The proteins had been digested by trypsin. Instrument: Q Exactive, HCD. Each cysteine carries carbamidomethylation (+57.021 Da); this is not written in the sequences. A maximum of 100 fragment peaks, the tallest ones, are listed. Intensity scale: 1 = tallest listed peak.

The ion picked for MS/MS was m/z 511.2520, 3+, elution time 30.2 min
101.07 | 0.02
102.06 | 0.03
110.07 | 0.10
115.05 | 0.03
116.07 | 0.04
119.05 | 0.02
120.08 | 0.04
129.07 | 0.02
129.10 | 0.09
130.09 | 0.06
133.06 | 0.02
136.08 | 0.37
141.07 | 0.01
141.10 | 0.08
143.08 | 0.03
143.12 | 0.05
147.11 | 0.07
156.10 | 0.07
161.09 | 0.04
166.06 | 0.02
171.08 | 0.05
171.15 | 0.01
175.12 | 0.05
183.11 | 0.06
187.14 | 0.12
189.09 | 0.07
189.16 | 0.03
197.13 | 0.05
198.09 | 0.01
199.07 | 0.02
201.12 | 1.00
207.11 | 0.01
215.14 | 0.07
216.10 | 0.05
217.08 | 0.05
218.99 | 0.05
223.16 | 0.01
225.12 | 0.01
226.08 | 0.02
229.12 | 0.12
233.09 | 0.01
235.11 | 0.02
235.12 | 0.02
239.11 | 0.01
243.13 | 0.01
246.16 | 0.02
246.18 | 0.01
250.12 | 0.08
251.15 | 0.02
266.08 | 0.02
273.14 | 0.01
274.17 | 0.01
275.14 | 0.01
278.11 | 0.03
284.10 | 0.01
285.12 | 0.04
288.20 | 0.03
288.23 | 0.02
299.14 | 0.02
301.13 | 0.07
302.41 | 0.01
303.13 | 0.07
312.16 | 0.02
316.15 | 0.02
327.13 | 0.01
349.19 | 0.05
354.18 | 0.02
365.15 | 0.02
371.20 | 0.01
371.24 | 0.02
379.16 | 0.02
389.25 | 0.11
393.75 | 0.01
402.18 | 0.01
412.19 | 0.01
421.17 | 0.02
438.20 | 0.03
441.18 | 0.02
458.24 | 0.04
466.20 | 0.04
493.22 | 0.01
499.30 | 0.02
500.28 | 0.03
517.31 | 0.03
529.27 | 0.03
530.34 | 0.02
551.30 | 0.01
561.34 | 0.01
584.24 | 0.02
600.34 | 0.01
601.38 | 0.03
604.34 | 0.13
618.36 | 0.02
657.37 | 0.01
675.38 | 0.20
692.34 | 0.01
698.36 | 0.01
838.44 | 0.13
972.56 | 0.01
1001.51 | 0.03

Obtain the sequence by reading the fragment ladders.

A precursor at m/z 511.2520 with charge 3+ means a neutral mass of 1530.734 Da.

The y-ion series, read from the C-terminus, with a start of 19.018 (water plus a proton):
y1 147.11: +128.09 = K
y(n) 389.25: +242.14 = a gap that may be E + L/I, or K + N (this step gives no order)
y(n) 517.31: +128.06 = Q
y(n) 604.34: +87.03 = S
y(n) 675.38: +71.04 = A
y(n) 838.44: +163.06 = Y
y(n) 1001.51: +163.07 = Y
The whole peptide (MH+) lies 530.23 above the last y ion, matching a gap, left open

From the N-terminus, the b series, with one proton (1.007) as its origin:
b2 229.12: +228.11 = a gap that may be D + L/I, or E + V, or M + P (this step gives no order)
b3 316.15: +87.03 = S

Across the two ladders, b 316.15 to the complement of y 1001.51: 215.09 = a gap that may be N + T, or Q + S (this step gives no order)

Together the steps give <228.11>S<215.09>YYASQ<242.14>K, with each open stretch written as its mass.

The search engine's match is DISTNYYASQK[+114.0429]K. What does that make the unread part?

228.11: DI, 228.111 by calculation
215.09: TN, 215.091 by calculation
242.14: K[+114.0429], 242.138 by calculation
The whole peptide comes to 1530.731 Da, against 1530.734 measured.

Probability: 99%
Annotated peaks:
101.07,Imm-Q
129.10,y1-H2O
130.09,y1-NH3
136.08,Imm-Y
147.11,y1
161.09,ST-CO internal
171.08,ST-H2O internal
189.09,ST internal
198.09,TN-H2O internal
201.12,a2
207.11,YA-CO internal
216.10,TN internal
229.12,b2
235.11,YA internal
250.12,NY-CO internal
278.11,NY internal
285.12,STN-H2O internal
299.14,YY-CO internal
303.13,STN internal
316.15,b3
327.13,YY internal
371.20,QK[+114.0429] internal
371.24,y2-H2O
379.16,TNY internal
389.25,y2
441.18,NYY internal
458.24,SQK[+114.0429] internal
466.20,STNY internal
499.30,y3-H2O
500.28,y3-NH3
517.31,y3
529.27,ASQK[+114.0429] internal
604.34,y4
657.37,y5-H2O
675.38,y5
838.44,y6
1001.51,y7